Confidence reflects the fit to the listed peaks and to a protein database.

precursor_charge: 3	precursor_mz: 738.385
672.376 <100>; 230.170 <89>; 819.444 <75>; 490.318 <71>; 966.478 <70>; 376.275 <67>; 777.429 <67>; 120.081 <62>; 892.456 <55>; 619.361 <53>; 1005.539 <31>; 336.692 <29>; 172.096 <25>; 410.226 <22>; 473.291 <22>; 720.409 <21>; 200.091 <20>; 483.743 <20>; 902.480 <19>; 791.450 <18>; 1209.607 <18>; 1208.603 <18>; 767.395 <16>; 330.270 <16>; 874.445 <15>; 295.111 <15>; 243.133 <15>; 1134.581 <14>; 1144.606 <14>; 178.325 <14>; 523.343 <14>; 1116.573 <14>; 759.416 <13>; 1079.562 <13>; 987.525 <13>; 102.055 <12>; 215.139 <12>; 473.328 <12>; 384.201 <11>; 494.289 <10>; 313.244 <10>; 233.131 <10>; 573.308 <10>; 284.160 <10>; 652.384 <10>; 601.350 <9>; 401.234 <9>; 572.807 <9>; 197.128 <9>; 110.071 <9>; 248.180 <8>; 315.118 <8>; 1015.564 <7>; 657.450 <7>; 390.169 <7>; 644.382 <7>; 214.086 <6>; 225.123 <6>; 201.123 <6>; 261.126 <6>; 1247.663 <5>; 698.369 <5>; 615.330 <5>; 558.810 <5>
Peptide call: (+229.16)-VDK(+100.02)FM(+15.99)IELDGTENK(+229.16)
P(correct): 90%
Calculated mass: 2212.1339 Da; Explained intensity: 82%; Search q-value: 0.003; Species: Mus musculus; Precursor neutral mass: 2212.133 Da
Peak annotations:
672.38: b3
230.17: tag ion
819.44: b4
490.32: y2
966.48: b5
376.28: y1
777.43: y5
120.08: Imm-F
892.46: y6
619.36: y3
1005.54: y7
336.69: b3++
410.23: b4++
473.29: y2-NH3
720.41: y4
483.74: b5++
902.48: b5-CH4SO
791.45: a4
1209.61: b7 M+1
1208.60: b7
874.45: y6-H2O
295.11: FM(+15.99) internal
243.13: IE internal
1134.58: y8
1144.61: b7-CH4SO
1116.57: y8-H2O
759.42: y5-H2O
1079.56: b6
987.53: y7-H2O
102.06: Imm-E
215.14: IE-CO internal
233.13: M(+15.99)I-CO internal
601.35: y3-H2O
1015.56: b6-CH4SO
390.17: M(+15.99)IE internal
644.38: a3
225.12: IE-H2O internal
261.13: M(+15.99)I internal
1247.66: y9
615.33: y9-H2O++

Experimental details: The sample is from Mus musculus. The study asks how the natural compound Corylin delays aging in mice, using proteome, phosphoproteome and lysine acetylome profiling of quadriceps, kidney and liver from male and female mice. Young, aged, and aged Corylin-treated mice are compared, with samples multiplexed by TMT 10-plex labeling alongside a pooled reference channel. These runs are the phosphoproteome part. The sample: strain: C57BL/6J; material: quadriceps muscle; extract: TiO2 phosphopeptide enrichment (acetyl-lysine flow-through); sex: female; mixed groups: young, aged, aged + Corylin, pooled reference. The peptides result from digestion with trypsin. Data were collected on Orbitrap Fusion Lumos.